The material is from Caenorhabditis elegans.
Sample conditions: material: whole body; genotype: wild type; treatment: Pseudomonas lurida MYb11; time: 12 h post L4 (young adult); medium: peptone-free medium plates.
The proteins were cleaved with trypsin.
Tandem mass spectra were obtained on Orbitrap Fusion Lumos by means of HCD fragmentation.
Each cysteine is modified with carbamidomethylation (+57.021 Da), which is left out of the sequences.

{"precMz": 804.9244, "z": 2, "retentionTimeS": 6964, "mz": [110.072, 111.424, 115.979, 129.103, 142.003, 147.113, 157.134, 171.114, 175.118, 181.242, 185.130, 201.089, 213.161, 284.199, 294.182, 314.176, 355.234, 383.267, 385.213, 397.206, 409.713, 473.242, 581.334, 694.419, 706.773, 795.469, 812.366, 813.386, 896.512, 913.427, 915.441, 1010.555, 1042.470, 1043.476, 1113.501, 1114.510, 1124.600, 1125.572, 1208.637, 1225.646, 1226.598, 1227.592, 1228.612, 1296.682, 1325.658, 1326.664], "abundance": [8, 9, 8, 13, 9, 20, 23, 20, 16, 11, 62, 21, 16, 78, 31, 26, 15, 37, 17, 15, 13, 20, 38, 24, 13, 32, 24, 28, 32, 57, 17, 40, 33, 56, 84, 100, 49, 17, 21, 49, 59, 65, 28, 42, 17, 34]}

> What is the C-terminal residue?
It is arginine (R).

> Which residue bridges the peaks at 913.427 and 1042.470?
Gap of 129.043 observed, consistent with residue mass 129.043 for glutamate (E).

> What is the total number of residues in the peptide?
Number of residues: 15.

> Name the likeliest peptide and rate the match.
#1 VAIVLAETGGSLCYR: 0.99

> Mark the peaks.
1114.51 (y10 13C) | 1113.50 (y10) | 284.20 (b3) | 1227.59 (y11 13C) | 1226.60 (y11) | 913.43 (y8) | 383.27 (b4) | 1042.47 (y9) | 812.37 (y7) | 171.11 (b2) | 1325.66 (y12) | 175.12 (y1)
Probably co-isolated: LAEATNNTTLSSIFK [z=2] - 147.11 (y1) | 185.13 (b2) | 294.18 (y2) | 581.33 (y5) | 694.42 (y6) | 795.47 (y7) | 896.51 (y8) | 1010.56 (y9) | 1124.60 (y10) | 1225.65 (y11) | 1296.68 (y12)